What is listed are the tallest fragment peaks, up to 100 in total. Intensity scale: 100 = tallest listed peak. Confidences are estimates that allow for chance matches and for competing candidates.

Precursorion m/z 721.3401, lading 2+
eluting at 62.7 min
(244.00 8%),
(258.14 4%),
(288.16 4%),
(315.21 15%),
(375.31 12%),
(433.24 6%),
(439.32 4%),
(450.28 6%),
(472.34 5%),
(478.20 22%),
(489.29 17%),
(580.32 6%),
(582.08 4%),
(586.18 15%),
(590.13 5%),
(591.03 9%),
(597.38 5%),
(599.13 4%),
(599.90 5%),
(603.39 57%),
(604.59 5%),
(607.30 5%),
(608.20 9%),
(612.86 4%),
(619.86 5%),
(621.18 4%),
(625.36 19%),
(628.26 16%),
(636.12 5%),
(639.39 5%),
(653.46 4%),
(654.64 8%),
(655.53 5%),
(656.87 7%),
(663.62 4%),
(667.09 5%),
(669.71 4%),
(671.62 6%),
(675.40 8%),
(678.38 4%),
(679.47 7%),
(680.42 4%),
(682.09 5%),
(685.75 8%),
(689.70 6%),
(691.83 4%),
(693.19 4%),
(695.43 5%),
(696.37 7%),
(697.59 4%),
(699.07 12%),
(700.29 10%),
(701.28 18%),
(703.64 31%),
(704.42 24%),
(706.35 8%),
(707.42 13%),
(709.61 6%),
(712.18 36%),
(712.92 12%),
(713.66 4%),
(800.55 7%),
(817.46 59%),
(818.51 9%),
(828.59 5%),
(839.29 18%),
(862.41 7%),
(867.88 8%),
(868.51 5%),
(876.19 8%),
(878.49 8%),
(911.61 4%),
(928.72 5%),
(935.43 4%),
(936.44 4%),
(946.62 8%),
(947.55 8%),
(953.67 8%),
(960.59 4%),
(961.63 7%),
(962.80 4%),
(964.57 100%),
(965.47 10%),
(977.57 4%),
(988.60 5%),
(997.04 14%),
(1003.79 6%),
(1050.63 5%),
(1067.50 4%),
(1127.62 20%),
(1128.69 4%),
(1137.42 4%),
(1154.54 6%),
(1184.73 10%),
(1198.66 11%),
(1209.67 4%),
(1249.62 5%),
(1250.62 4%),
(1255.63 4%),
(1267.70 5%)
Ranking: {"(+57.02)-GEAYFVDNNSLR": "55%", "GE(+57.02)AYFVDNNSLR": "15%"}
Fragment assignments under the best match: y8 = 964.57, y7 = 817.46, y5 = 603.39, p-H2O++ = 712.18, b4 = 478.20, y9 = 1127.62, b5 = 625.36, b7 = 839.29, y4 = 489.29, b3 = 315.21, y3 = 375.31, y10 = 1198.66, y8 M+1 = 965.47, y10-H2O++ = 591.03, y7 M+1 = 818.51, y8-NH3 = 947.55, b6-H2O = 706.35, y8-H2O = 946.62, y7-NH3 = 800.55, a6 = 696.37, a4 = 450.28, b10 = 1154.54, y4-NH3 = 472.34, b11 = 1267.70, b5-H2O = 607.30, a5 = 597.38, b11-H2O = 1249.62, y5 M+1 = 604.59, b8-H2O = 935.43, b9 = 1067.50, y9 M+1 = 1128.69, b10-NH3 = 1137.42

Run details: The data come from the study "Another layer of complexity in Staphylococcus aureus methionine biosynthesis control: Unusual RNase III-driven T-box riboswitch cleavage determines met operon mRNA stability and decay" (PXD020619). Sample organism: Staphylococcus aureus subsp. aureus str. Newman. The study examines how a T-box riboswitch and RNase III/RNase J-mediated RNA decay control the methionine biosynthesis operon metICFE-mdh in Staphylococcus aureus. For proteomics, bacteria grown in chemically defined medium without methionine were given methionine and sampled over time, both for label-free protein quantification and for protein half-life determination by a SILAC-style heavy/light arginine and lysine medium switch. Conditions of this sample: strain: Newman; material: cells; medium: chemically defined medium without methionine; treatment: methionine addition after methionine deprivation; dose: 10 mM methionine; time: 240 min after methionine addition; method: Orbitrap Elite, label-free. The enzyme used for digestion was trypsin. Ions fragmented via CID. Fragment masses are of low resolution, good to about 0.5 m/z.